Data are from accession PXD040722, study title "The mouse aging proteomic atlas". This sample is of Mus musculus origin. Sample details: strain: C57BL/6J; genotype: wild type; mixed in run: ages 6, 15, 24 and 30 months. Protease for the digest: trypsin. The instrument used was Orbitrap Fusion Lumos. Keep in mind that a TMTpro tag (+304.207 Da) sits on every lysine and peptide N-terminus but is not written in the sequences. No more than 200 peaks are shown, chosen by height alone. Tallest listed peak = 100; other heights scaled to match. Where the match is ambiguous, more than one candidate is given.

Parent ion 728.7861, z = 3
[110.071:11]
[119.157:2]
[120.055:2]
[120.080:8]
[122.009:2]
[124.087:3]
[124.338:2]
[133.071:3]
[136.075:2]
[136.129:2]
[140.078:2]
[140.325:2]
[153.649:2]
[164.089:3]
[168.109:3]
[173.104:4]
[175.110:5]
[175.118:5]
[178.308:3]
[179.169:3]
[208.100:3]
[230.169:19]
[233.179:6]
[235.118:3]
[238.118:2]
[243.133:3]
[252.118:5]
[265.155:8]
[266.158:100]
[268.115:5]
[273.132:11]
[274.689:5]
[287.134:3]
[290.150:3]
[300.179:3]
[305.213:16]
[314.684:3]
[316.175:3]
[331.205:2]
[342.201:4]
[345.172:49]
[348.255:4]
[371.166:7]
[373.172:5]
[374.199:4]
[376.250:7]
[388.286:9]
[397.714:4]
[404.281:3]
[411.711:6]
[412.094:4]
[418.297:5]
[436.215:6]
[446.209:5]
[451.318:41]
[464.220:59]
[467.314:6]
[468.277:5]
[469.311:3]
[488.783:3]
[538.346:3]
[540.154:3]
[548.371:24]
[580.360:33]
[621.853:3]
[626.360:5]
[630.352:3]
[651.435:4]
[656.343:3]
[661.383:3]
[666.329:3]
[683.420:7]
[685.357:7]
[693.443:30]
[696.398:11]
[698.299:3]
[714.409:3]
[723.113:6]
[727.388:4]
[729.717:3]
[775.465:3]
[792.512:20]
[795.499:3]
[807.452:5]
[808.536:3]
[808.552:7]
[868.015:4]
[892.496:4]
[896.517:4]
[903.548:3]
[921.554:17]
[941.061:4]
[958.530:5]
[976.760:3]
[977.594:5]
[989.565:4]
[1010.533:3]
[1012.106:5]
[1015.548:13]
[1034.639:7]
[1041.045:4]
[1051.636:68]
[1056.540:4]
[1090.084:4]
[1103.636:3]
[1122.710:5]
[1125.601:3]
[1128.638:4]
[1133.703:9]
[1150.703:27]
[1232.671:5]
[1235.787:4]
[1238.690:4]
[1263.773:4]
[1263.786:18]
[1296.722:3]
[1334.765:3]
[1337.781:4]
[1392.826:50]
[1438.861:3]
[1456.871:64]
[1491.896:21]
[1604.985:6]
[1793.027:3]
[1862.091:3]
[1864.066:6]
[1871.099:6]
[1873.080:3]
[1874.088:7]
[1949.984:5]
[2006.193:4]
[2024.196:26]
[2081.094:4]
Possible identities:
- AKQDVIEVIEK (secure)
PTMs: only the fixed ones
Elemental formula: C80[13C]21H173N17[15N]6O28
Mass error: +0.8 ppm
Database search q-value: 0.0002
Organism: Mus musculus
Neutral mass: 2183.336 Da
Matched peaks:
whole tag 305.213
internal-VIE 342.201
a1 348.255
b1 376.250
y1 451.318
y2 580.360
y3 693.443
precursor-NH3^3+ 723.113
internal-KQDV 775.465
y4 792.512
b2 808.552
y5-H2O 903.548
y5 921.554
y6 1034.639
b4 1051.636
a5 1122.710
y7 1133.703
b5 1150.703
a6 1235.787
b6 1263.786
b7 1392.826
b8 1491.896
b9 1604.985